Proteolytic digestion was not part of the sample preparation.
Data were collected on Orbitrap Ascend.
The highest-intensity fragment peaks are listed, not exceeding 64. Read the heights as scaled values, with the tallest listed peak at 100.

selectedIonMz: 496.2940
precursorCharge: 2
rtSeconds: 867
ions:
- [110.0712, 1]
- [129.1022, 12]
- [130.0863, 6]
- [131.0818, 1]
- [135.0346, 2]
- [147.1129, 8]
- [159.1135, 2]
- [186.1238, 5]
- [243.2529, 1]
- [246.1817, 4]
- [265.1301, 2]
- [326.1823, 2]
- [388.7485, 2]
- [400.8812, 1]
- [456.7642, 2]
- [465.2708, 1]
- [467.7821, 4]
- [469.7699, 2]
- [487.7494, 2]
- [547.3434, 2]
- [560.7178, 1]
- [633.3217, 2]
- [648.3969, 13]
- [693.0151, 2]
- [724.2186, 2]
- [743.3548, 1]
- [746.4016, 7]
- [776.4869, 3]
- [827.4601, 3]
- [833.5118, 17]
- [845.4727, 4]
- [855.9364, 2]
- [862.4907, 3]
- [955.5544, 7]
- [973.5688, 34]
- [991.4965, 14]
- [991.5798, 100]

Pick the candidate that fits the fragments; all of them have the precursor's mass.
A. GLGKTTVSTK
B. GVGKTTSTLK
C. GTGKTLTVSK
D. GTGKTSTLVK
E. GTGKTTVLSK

Answer D: GTGKTSTLVK. Count of matched b and y ions: 3 for A, 3 for B, 8 for C, 11 for D and 8 for E.

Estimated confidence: 0.99
Peak assignments:
129.10  y1-H2O
130.09  y1-NH3
131.08  a2
147.11  y1
246.18  y2
326.18  b4-H2O
388.75  y7^2+
467.78  y9^2+
547.34  y5
633.32  b7
648.40  y6
746.40  b8
776.49  y7
827.46  b9-H2O
833.51  y8
845.47  b9
991.58  prec